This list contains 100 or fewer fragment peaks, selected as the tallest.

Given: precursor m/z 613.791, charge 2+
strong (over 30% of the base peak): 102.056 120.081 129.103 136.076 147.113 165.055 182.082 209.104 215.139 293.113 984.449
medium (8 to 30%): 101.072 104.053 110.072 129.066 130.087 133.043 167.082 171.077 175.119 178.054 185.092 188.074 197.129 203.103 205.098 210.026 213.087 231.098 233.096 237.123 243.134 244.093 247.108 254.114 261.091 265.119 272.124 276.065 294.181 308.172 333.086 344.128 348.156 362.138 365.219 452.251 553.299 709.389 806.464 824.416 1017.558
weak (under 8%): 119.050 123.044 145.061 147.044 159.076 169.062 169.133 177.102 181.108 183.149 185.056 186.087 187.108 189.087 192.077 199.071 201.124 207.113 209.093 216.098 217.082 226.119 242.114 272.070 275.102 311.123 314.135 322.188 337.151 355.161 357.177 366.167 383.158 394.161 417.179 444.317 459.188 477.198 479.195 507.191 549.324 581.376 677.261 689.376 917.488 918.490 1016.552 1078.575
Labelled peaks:
147.11  y1 +K
294.18  y2 +F
365.22  y3 +A
452.25  y4 +S
553.30  y5 +T
709.39  y7 +GV
824.42  y8 +D
984.45  y9 +C[+57.0215]
243.13  b2 +LE
129.10  y1-H2O
130.09  y1-NH3
215.14  a2
272.12  int. DGV
333.09  int. C[+57.0215]DG
102.06  immonium E
120.08  immonium F
133.04  immonium C(cam)
Rank 1: LEC[+57.0215]DGVTSAFK [confident, 99%]
Calculated monoisotopic mass: 1225.5649 Da
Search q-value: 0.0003
Observed mass: 1225.567 Da
Stretches of unproven order: L1-E2, G5-V6

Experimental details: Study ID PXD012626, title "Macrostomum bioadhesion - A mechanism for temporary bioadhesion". Origin (species): Macrostomum lignano. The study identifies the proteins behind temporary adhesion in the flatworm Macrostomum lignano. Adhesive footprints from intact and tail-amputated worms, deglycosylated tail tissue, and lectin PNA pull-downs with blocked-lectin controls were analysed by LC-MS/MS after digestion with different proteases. Conditions of this sample: strain: DV1; material: tail tissue; extract: deglycosylated. Cleavage enzyme: trypsin. Instrument = Q Exactive; fragmentation = HCD.